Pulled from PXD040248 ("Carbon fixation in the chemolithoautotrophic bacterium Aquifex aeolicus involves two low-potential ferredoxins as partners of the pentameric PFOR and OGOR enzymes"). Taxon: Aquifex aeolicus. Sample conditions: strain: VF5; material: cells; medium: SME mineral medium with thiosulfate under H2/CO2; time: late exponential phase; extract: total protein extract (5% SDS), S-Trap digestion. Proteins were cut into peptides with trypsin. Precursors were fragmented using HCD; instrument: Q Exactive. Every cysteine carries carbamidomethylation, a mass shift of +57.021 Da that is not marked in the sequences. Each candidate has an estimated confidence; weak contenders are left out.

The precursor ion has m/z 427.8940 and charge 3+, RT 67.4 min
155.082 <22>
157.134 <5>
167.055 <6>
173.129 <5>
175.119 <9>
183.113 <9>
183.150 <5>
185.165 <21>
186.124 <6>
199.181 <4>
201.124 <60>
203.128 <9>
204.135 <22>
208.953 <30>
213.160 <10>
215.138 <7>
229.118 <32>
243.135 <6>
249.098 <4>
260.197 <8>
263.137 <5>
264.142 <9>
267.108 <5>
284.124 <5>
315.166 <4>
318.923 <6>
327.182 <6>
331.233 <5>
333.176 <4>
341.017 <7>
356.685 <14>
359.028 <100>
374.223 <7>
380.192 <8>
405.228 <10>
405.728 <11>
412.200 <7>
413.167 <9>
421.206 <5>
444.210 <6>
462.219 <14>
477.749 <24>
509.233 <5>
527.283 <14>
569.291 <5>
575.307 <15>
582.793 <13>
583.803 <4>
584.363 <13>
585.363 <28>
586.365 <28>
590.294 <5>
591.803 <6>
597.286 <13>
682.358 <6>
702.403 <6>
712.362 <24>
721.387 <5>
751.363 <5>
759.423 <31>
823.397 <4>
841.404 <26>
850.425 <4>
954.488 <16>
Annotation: y2+ +GK = 204.14, y3+ +E = 333.18, y4+ +E = 462.22, y5+ +I = 575.31, y6+ +H = 712.36, y6++ = 356.69, y7+ +E = 841.40, y7++ = 421.21, y8+ +L = 954.49, y8++ = 477.75, y9++ +V = 527.28, y10++ +E = 591.80, b2+ +VE = 229.12, y2-H2O+ = 186.12, y3-H2O+ = 315.17, y4-H2O+ = 444.21, y7-H2O+ = 823.40, y7-H2O++ = 412.20, y10-H2O++ = 582.79, a2+ = 201.12, int. LEH = 380.19, int. EHIE = 509.23
Ranking:
* VEVLEHIEEGK [secure]
Monoisotopic mass: 1280.6612 Da
Precursor mass error: -0.8 ppm
Bonds covered: 9 of 10
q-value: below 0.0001
Protein match: S-adenosylmethionine:tRNA ribosyltransferase-isomerase (queA, O67043)
Location: 114-124
Species: Aquifex aeolicus
Precursor neutral mass: 1280.660 Da